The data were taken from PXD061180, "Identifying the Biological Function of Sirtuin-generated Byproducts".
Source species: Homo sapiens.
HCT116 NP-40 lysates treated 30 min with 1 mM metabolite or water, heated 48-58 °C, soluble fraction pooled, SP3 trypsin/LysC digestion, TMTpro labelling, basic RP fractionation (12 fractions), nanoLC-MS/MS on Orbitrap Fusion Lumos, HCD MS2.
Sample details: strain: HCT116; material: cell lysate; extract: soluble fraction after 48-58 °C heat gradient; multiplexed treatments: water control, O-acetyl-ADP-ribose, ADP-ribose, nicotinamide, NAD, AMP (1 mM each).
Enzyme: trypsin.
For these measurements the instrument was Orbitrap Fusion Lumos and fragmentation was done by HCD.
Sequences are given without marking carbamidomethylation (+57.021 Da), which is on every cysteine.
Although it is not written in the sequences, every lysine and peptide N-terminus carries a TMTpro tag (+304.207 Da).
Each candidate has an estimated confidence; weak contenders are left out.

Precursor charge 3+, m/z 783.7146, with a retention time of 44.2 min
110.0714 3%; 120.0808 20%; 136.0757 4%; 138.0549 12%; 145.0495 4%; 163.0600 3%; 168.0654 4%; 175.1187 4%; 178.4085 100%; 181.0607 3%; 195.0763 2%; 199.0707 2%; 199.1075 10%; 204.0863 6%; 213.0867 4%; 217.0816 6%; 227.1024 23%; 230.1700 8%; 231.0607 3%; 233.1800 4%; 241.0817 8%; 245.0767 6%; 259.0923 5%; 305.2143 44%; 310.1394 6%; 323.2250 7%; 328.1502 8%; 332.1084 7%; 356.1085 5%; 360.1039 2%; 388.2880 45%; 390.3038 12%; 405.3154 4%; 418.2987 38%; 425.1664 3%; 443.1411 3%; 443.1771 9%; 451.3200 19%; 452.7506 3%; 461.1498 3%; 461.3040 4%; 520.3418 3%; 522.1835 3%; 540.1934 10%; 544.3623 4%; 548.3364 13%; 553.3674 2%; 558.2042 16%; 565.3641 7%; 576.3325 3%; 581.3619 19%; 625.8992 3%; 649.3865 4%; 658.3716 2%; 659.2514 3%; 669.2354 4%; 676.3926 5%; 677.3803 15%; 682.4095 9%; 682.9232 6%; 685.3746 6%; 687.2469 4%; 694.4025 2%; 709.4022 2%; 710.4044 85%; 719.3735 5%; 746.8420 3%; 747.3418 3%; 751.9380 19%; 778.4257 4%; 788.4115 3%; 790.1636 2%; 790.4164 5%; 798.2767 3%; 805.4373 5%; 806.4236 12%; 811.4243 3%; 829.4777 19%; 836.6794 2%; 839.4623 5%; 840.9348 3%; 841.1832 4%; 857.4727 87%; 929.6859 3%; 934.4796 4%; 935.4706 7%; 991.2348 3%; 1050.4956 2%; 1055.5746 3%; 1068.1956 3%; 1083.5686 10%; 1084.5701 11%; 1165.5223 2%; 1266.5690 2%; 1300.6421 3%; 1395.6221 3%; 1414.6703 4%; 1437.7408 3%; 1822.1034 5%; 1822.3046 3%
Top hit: unknown
Precursor neutral mass: 2348.122 Da